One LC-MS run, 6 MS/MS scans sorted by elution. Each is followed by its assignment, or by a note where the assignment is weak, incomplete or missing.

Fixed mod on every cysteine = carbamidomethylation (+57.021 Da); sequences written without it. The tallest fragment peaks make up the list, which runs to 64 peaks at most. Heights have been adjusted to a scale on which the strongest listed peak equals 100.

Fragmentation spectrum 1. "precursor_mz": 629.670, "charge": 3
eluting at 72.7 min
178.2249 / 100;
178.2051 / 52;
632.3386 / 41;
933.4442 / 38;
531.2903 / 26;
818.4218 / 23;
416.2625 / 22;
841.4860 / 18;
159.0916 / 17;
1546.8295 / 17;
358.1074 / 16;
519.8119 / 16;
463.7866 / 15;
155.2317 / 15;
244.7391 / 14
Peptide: K[GG]LEKDLIDWTDGIAR (prob. 55%) or KLEK[GG]DLIDWTDGIAR (prob. 30%)
Protein's organism: Homo sapiens | Measured neutral mass: 1885.988 Da
Fragment matches for the first candidate:
y6	632.3386
y8	933.4442
y5	531.2903
y7	818.4218
y4	416.2625
b6	841.4860
imm W	159.0916

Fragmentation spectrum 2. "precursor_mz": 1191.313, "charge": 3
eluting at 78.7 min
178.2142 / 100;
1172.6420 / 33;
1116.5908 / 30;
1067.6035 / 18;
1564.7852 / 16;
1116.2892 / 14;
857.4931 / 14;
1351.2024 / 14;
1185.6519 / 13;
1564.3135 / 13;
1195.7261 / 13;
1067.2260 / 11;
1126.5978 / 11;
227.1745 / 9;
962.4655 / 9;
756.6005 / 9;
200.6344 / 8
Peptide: LIFAGK[GG]QLEDGRTLSDYNIQKESTLHLVLR (prob. 45%) or LIFAGKQLEDGRTLSDYNIQK[GG]ESTLHLVLR (prob. 10%) or anything else (prob. 45%)
Measured neutral mass: 3570.917 Da
Fragment matches for the first candidate:
y9	1067.6035
y14²⁺	857.4931
prec-NH3³⁺	1185.6519
y26²⁺	1564.3135
y10	1195.7261
b2	227.1745

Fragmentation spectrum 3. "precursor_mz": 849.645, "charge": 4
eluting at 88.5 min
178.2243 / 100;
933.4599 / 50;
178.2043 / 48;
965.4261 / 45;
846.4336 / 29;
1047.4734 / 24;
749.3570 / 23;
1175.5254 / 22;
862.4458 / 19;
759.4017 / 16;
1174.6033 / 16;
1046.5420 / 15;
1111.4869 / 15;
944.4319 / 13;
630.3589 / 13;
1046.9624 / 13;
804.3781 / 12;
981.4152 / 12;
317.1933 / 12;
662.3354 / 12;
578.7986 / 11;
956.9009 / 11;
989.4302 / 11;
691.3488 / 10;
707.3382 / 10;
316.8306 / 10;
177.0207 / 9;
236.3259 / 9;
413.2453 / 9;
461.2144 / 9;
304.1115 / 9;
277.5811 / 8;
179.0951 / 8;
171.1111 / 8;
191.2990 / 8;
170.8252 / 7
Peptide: AK[GG]VDEFPLCGHMVSDEYEQLSSEALEAAR (prob. 90%)
PTMs: a diglycine remnant of ubiquitin on K2 | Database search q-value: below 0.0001 | Protein's organism: Homo sapiens | Measured neutral mass: 3394.551 Da | Residues the ladder does not order: A1-V3, D4-F6, P7-E16, A24-E26, A27-R29
Fragment matches:
y9	933.4599
b16²⁺	965.4261
y8	846.4336
b17²⁺+i	1047.4734
b19²⁺	1175.5254
y7	759.4017
y11	1174.6033
y10	1046.5420
b18²⁺	1111.4869
y6	630.3589
b17²⁺	1046.9624
b6	804.3781
y3	317.1933
y11-H2O²⁺	578.7986
b16-NH3²⁺	956.9009
b3	413.2453
internal SSE	304.1115

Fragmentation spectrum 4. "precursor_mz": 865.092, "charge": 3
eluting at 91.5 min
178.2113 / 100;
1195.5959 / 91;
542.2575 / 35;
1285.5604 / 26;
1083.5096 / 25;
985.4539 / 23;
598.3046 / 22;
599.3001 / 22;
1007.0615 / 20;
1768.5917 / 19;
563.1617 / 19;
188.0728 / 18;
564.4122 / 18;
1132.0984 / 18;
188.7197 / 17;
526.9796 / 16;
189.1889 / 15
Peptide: NLHSPEYLEMALPLFCK[GG]AMSK (prob. 50%) or NLHSPEYLEMALPLFCKAMSK[GG] (prob. 10%) or anything else (prob. 40%)
Measured neutral mass: 2592.254 Da
Fragment matches for the first candidate:
y9	1195.5959
b9²⁺	542.2575
b9	1083.5096
y7	985.4539
y9²⁺	598.3046

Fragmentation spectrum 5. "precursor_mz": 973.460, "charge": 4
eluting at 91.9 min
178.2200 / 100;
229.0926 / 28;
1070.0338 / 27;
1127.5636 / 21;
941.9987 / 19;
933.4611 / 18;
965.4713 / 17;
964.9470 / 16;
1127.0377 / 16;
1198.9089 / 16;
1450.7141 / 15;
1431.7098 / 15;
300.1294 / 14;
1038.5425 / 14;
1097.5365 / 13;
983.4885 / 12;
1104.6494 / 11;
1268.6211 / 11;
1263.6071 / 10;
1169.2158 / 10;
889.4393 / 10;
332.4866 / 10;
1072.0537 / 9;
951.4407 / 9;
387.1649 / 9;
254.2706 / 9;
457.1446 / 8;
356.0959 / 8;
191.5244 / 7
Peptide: NNASTDYDLSDK[GG]SINPLGGFVHYGEVTNDFVM[Oxidation]LK (prob. 90%)
PTMs: a diglycine remnant of ubiquitin on K12 and oxidation on M32 | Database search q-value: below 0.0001 | Protein's organism: Homo sapiens | Measured neutral mass: 3889.811 Da | Residues the ladder does not order: T5-I14, P16-L17, G18-H22, G24-V26, T27-K34
Fragment matches:
b2	229.0926
y19²⁺	1070.0338
y8-H2O	965.4713
y17²⁺	964.9470
y20²⁺	1127.0377
y12	1431.7098
b3	300.1294
y8	983.4885
y11	1268.6211
b4	387.1649

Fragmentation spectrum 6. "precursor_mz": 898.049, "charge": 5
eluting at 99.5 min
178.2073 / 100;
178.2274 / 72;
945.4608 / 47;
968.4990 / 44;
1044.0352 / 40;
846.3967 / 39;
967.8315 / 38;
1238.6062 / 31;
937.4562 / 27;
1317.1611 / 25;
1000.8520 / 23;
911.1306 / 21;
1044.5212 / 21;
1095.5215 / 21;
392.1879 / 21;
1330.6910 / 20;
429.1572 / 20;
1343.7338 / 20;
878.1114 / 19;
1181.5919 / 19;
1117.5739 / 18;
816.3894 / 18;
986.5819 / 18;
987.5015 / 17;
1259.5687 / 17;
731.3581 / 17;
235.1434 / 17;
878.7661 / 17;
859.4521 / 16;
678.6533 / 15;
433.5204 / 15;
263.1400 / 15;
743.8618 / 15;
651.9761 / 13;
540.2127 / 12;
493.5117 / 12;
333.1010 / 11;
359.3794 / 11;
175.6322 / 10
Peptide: YVEPIEDVPCGNIVGLVGVDQFLVK[GG]TGTITTFEHAHNM[Oxidation]R (prob. 90%)
PTMs: a diglycine remnant of ubiquitin on K25 and oxidation on M38 | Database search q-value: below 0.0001 | Protein's organism: Homo sapiens | Measured neutral mass: 4485.209 Da | Residues the ladder does not order: Y1-V2, P4-E6, P9-G11, N12-I13, G15-L16, G18-V19, D20-V24, T26-R39
Fragment matches:
b8	945.4608
b7	846.3967
y25³⁺	967.8315
y20²⁺	1238.6062
y15²⁺	937.4562
y26³⁺	1000.8520
y23³⁺	911.1306
b3	392.1879
internal PCGN	429.1572
y22³⁺	878.1114
y14²⁺	816.3894
b11	1259.5687
b6	731.3581
a2	235.1434
b2	263.1400

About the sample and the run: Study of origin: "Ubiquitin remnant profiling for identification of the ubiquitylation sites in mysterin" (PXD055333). The sample originates from Homo sapiens. HEK293T lysates trypsin-digested; K-ε-GG ubiquitin remnant peptides enriched (PTMScan kit); EASY-nLC 1200 C18 120-min gradient; Orbitrap Fusion Lumos DDA, HCD 30%. Digestion of the proteins employed trypsin. Instrument: Orbitrap Fusion Lumos; fragmentation: HCD.